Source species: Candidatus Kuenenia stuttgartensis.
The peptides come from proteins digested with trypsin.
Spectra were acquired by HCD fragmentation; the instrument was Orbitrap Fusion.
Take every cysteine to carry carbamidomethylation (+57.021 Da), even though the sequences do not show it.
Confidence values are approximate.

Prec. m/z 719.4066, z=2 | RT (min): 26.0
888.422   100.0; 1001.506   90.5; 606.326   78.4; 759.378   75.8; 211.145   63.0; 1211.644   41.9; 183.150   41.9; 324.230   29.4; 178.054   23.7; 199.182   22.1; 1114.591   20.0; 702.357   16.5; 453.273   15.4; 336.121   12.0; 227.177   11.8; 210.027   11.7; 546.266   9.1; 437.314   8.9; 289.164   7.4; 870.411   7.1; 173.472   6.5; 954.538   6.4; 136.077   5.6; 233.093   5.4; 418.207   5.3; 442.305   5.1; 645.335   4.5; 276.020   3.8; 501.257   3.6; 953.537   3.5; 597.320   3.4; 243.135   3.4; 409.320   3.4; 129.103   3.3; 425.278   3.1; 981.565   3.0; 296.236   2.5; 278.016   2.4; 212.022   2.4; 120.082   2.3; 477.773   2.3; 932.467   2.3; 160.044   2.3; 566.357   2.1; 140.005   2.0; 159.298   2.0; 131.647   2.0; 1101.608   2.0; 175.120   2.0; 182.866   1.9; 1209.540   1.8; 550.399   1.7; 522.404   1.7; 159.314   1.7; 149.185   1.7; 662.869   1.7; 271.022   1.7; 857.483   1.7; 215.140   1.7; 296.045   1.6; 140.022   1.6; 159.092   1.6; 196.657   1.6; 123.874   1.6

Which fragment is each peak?
888.422	y9+
1001.506	y10+
606.326	y12++
759.378	y8+
211.145	internal LP
1211.644	y12+
183.150	internal LP-CO
324.230	b3+
199.182	a2+
1114.591	y11+
702.357	y7+
453.273	internal PLIE
227.177	b2+
546.266	y5+
437.314	b4+
289.164	y3+
870.411	y9-H2O+
418.207	y4+
645.335	y6+
501.257	y10++
597.320	y12-H2O++
243.135	internal IE
409.320	a4+
296.236	a3+
175.120	y1+
550.399	b5+
522.404	a5+
662.869	y13++
215.140	internal IE-CO

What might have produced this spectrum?
LLPLIEGGVQEGGR (secure, 99%)